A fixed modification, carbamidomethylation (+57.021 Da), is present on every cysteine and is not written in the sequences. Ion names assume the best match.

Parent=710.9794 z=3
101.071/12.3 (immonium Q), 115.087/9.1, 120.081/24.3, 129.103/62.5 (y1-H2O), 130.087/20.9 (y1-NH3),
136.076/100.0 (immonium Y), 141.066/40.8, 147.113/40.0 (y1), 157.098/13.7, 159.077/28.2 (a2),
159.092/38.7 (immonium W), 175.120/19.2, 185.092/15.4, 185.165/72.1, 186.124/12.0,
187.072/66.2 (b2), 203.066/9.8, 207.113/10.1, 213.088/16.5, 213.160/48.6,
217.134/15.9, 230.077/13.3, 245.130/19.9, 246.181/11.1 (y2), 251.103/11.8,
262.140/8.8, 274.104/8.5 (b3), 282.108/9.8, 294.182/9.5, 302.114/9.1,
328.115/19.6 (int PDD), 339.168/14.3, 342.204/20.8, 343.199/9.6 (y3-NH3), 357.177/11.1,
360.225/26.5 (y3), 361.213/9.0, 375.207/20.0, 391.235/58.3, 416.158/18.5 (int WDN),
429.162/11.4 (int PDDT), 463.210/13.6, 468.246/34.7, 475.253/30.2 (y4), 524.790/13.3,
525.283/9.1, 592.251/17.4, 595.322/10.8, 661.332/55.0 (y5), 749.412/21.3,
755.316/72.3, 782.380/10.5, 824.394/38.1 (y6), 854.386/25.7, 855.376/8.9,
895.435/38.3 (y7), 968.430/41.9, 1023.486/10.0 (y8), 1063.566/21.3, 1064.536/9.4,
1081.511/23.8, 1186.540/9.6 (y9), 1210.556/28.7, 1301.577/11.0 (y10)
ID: ADSPDDTKDYQAYWDNVK, confident
Modifications: none
Monoisotopic mass: 2129.9178 Da
Precursor error: -0.7 ppm
Share of listed intensity explained: 43%
Bond coverage: 12 of 17
Protein: Phenylalanine--tRNA ligase alpha subunit (NCU05095, Q1K5N8)
Protein's organism: Neurospora crassa
Observed mass: 2129.916 Da

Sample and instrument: Species of origin: Neurospora crassa. Experimental condition: strain: FGSC 2489; genotype: wild type; medium: Vogel's salts, pre-grown on 2% sucrose; treatment: cellobiose; dose: 0.5%; time: 2 minute. Digestion was done with trypsin. Instrument for these spectra: Q Exactive.